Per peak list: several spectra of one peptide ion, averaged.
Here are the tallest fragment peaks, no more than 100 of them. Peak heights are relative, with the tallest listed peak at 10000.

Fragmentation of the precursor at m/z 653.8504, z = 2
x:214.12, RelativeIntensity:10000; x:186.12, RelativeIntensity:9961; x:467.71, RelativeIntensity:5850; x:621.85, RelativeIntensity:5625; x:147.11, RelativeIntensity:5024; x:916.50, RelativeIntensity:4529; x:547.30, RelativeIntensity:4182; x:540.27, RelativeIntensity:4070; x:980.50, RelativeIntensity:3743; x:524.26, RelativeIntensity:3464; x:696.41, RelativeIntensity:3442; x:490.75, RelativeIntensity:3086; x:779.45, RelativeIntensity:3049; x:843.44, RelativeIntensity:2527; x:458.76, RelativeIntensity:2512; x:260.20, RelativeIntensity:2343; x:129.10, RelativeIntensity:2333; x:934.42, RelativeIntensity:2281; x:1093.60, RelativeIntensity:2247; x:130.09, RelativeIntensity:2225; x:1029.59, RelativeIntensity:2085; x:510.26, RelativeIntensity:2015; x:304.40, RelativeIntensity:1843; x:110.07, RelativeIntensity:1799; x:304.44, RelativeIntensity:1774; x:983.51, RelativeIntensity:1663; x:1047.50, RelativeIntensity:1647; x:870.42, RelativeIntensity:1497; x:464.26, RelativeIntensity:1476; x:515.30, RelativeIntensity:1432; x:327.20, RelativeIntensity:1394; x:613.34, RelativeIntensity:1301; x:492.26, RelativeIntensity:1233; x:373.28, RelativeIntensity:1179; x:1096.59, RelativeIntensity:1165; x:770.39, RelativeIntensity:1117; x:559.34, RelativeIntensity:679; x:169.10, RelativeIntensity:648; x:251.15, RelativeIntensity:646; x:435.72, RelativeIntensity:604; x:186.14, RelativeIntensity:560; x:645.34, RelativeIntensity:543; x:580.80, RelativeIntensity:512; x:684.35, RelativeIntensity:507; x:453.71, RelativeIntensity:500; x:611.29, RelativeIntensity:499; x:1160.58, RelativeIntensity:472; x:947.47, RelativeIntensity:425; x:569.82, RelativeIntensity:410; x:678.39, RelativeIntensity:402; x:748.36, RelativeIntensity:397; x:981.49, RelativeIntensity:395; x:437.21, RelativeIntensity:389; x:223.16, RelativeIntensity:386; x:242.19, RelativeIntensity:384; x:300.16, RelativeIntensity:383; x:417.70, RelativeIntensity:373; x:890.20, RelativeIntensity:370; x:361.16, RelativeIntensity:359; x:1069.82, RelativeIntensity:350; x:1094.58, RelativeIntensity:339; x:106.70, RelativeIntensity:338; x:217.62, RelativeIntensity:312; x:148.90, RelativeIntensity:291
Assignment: NVIHM[+15.9949]HGELLK (prob. 99%)
Modified residues: oxidation on M5
Molecular formula: C57H95N17O16S
Matched intensity: 82%
Bond coverage: 8 of 10
Protein match: NAD-dependent protein deacylase (cobB, P75960)
Location: 142-152
Protein's organism: Escherichia coli
Residues the ladder does not order: N1-V2, G7-E8
Peak labels:
110.07: H immonium
129.10: y1-H2O
130.09: y1-NH3
147.11: y1
186.12: a2
214.12: b2
223.16: internal-IH-CO
242.19: y2-H2O
251.15: internal-IH
260.20: y2
300.16: internal-GEL
327.20: b3
373.28: y3
437.21: internal-HGEL
458.76: y8-CH4SO++
464.26: b4
467.71: b8++
490.75: y8++
515.30: y9-CH4SO++
524.26: b9++
547.30: y9++
559.34: y5
580.80: b10++
611.29: b5
621.85: parent-CH4SO++
645.34: parent-NH3++
678.39: y6-H2O
684.35: b6-CH4SO
696.41: y6
748.36: b6
779.45: y7-CH4SO
843.44: y7
870.42: b8-CH4SO
916.50: y8-CH4SO
934.42: b8
980.50: y8
981.49: y8 isotope
983.51: b9-CH4SO
1029.59: y9-CH4SO
1047.50: b9
1096.59: b10-CH4SO
1160.58: b10

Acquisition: The sample was taken from Escherichia coli. The experiment used HCD for fragmentation.